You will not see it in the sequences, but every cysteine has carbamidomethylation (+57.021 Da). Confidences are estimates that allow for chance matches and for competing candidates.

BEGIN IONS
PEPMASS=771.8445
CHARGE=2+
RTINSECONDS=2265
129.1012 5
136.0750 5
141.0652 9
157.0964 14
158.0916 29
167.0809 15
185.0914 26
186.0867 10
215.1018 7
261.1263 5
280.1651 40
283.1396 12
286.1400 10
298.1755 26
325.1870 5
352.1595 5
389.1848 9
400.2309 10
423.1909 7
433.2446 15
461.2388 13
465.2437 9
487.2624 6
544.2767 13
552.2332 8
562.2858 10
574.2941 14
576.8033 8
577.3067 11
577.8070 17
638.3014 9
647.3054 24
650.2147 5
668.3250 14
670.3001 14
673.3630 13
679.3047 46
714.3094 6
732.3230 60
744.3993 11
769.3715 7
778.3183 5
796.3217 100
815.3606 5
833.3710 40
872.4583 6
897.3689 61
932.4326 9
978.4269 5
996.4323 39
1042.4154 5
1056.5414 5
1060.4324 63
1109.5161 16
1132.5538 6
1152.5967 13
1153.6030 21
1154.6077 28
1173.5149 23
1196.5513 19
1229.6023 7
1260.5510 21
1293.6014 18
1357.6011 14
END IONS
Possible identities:
  NAPSLYTPM[Oxidation]EM[Oxidation]EK [0.99]
Mods: oxidation on M9 and oxidation on M11 | Formula: C65H103N15O24S2 | Calculated mass: 1541.6742 Da | Error: +0.2 ppm | Cleavages seen: 8 of 12 | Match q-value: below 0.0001 | From protein: ARC6 IMS domain-containing protein (KIW84_060142, A0A9D4W021) | Location: 391-403 | Neutral mass: 1541.674 Da
Interpreted peaks: y6 (796.3217), y8 (1060.4324), y7 (897.3689), y6-CH4SO (732.3230), y11 2+ (679.3047), int(PSL-H2O) (280.1651), y7-CH4SO (833.3710), y8-CH4SO (996.4323), a2 (158.0916), int(PSL) (298.1755), y11-CH4SO 2+ (647.3054), y9 (1173.5149), y10 (1260.5510), y10-CH4SO (1196.5513), y11-CH4SO (1293.6014), y9-CH4SO (1109.5161), y11-H2O 2+ (670.3001), y11 (1357.6011), int(PSLY) (461.2388), b3 (283.1396), b2 (186.0867), int(PSLYT) (562.2858), b5-H2O (465.2437), y4 (552.2332), y3 (423.1909), y1-H2O (129.1012), int(PM[Oxidation]EM[Oxidation]E) (650.2147), y8-H2O (1042.4154), y6-H2O (778.3183), imm Y (136.0750), b4-H2O (352.1595)

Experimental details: Biological source: Lathyrus oleraceus. Sample details: material: chloroplast membrane fraction; extract: sucrose gradient membrane fraction, in-gel tryptic digest. The peptides come from proteins digested with trypsin. Recorded on Orbitrap Eclipse.